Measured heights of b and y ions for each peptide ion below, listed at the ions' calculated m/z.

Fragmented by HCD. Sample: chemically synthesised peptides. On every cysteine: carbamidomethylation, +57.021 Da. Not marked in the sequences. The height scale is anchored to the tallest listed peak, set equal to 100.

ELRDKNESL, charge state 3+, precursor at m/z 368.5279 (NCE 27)
[132.102 100][y1] [219.134 17][y2] [378.704 11][b6^2] [431.225 10][y7^2]
[443.225 8][b7^2] [486.741 20][b8^2] [487.767 10][y8^2] [642.357 13][b5]
[756.400 6][b6]

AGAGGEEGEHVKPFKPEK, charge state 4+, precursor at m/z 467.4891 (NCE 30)
[129.066 80][b2] [147.113 18][y1] [200.103 10][b3] [373.208 46][y3]
[373.216 46][y6^2] [407.195 5][b13^3] [537.611 25][y14^3] [555.327 10][y9^2]
[556.618 80][y15^3] [580.297 27][y16^3] [599.304 8][y17^3] [648.359 53][y11^2]
[648.372 53][y5] [712.880 85][y12^2] [745.424 27][y6] [777.402 30][y13^2]
[805.912 34][y14^2] [834.423 100][y15^2] [873.519 10][y7]

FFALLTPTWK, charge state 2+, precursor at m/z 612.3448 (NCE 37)
[147.113 6][y1] [295.144 77][b2] [333.192 36][y2] [366.181 34][b3]
[434.240 14][y3] [479.265 1][b4] [531.293 100][y4] [632.340 29][y5]
[745.424 21][y6] [858.508 16][y7] [929.545 30][y8] [1076.614 3][y9]

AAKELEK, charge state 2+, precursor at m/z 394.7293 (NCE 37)
[143.081 26][b2] [147.113 100][y1] [271.176 9][b3] [276.155 43][y2]
[323.692 11][y5^2] [359.211 15][y6^2] [389.239 46][y3] [400.219 31][b4]
[513.303 10][b5] [518.282 70][y4] [646.377 35][y5] [717.414 14][y6]

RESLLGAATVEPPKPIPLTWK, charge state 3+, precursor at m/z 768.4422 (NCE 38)
[147.113 37][y1] [286.151 3][b2] [328.690 8][b6^2] [333.192 43][y2]
[364.208 20][b7^2] [399.727 7][b8^2] [427.760 7][y7^2] [434.240 27][y3]
[450.251 19][b9^2] [486.267 13][b4] [491.808 4][y8^2] [540.334 4][y9^2]
[547.324 5][y4] [588.861 47][y10^2] [599.351 25][b5] [644.377 100][y5]
[656.373 36][b6] [727.410 56][b7] [757.461 5][y6] [773.933 8][b15^2]
[798.447 51][b8] [830.475 5][b16^2] [854.513 60][y7] [899.495 60][b9]
[982.608 9][y8] [998.563 29][b10] [1079.661 26][y9] [1127.605 98][b11]
[1176.714 39][y10] [1224.658 4][b12] [1449.806 5][b14]

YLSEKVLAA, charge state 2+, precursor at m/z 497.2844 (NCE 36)
[161.092 100][y2] [274.176 13][y3] [277.155 98][b2] [311.166 4][b5^2]
[364.187 18][b3] [373.245 5][y4] [493.229 12][b4] [501.340 40][y5]
[621.324 22][b5] [630.382 9][y6] [717.414 77][y7] [720.393 54][b6]
[830.498 10][y8] [833.477 16][b7]

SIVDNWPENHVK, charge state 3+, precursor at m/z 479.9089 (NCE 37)
[147.113 17][y1] [201.123 40][b2] [246.181 7][y2] [300.192 2][b3]
[362.193 10][y6^2] [383.240 16][y3] [415.219 2][b4] [455.233 1][y7^2]
[497.283 18][y4] [512.254 1][y8^2] [529.262 1][b5] [569.767 1][y9^2]
[626.326 12][y5] [715.341 2][b6] [723.378 100][y6] [909.458 7][y7]
[1023.501 2][y8] [1138.528 3][y9]

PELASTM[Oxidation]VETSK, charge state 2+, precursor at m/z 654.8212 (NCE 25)
[147.113 9][y1] [227.103 100][b2] [234.145 10][y2] [335.193 14][y3]
[340.187 51][b3] [411.224 30][b4] [464.235 9][y4] [498.256 7][b5]
[541.774 5][y10^2] [563.304 9][y5] [710.339 10][y6] [746.339 4][b7]
[811.387 20][y7] [845.407 6][b8] [898.419 57][y8] [969.456 55][y9]
[974.450 6][b9] [1082.540 67][y10] [1211.582 14][y11]

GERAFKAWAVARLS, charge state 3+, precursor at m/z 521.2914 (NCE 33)
[106.050 10][y1] [187.071 2][b2] [219.134 3][y2] [343.172 4][b3]
[345.190 6][b6^2] [375.235 3][y3] [380.709 37][b7^2] [401.732 4][y7^2]
[414.210 5][b4] [437.251 1][y8^2] [446.272 34][y4] [473.748 14][b8^2]
[501.298 9][y9^2] [509.267 12][b9^2] [545.341 62][y5] [558.801 3][b10^2]
[561.278 23][b5] [610.351 1][y11^2] [616.378 100][y6] [672.370 3][b12^2]
[689.373 33][b6] [760.410 25][b7] [802.457 35][y7] [873.494 13][y8]